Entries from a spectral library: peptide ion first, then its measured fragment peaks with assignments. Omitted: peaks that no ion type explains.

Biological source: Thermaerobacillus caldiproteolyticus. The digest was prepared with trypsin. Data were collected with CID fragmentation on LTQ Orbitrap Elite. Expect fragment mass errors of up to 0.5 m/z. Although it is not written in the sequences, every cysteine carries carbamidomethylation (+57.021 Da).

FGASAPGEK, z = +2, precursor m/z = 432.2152
205.02   18 = b2 / 276.05   15 = b3 or y2 / 363.18   7 = b4 / 413.25   11 = y4-NH3 / 423.32   100 = p-H2O++
501.26   14 = y5 / 588.30   36 = y6 / 659.33   35 = y7 / 660.32   7 = y7 isotope / 716.36   17 = y8
Confidence: confident, 98%